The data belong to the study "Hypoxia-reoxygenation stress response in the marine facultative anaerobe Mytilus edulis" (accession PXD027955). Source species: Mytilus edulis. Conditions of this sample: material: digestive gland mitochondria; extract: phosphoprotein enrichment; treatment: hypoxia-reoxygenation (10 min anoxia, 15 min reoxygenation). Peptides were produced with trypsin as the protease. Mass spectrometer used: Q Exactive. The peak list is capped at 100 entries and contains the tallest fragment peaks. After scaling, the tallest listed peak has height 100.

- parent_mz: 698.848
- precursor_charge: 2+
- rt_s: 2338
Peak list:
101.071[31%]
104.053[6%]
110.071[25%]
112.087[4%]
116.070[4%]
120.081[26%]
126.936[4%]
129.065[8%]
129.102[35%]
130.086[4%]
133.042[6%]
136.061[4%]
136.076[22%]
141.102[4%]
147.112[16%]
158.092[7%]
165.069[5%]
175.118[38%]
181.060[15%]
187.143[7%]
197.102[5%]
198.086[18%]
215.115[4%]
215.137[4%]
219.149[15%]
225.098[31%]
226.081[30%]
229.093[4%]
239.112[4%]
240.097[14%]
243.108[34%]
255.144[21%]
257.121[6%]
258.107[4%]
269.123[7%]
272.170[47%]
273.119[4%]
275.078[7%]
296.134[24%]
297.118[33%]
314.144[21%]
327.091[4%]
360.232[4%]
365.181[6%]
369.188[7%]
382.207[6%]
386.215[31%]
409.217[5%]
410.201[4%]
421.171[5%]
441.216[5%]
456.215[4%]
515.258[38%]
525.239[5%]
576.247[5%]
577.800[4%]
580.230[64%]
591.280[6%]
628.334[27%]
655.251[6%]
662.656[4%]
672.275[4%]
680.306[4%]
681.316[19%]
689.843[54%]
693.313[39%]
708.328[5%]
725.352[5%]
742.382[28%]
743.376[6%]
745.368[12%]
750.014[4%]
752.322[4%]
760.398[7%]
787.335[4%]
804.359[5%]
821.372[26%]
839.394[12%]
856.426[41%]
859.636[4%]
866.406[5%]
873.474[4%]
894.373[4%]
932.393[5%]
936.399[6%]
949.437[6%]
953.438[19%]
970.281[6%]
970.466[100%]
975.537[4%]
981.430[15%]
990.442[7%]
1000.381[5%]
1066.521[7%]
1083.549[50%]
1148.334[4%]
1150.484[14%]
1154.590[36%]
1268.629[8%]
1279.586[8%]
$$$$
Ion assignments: y1 (175.118), y2 (272.170), y3 (386.215), y4 (515.258), y5 (628.334), y6 (742.382), y7 (856.426), y8 (970.466), y9 (1083.549), y10 (1154.590), y10 2+ (577.800), y11 (1268.629), b2 (243.108), b3 (314.144), y1-NH3 (158.092), y2-NH3 (255.144), y3-NH3 (369.188), y6-NH3 (725.352), y7-NH3 (839.394), y8-NH3 (953.438), y9-NH3 (1066.521), b2-H2O (225.098), b2-NH3 (226.081), b3-H2O (296.134), b3-NH3 (297.118), b4-H2O (409.217), b4-NH3 (410.201), b7-NH3 (752.322), a1 (101.071), a2 (215.115), precursor-H2O 2+ (689.843), NN internal (229.093), imm. R-NH3 (112.087)
Peptide candidates: {"QNALNNNIENPR": "high"}
Modifications: none; Molecular formula: C56H93N21O21; Monoisotopic mass: 1395.6855 Da; Intensity explained: 56%; Cleavages seen: 11 of 11; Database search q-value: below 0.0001; Neutral mass: 1395.681 Da; Stretches of unproven order: none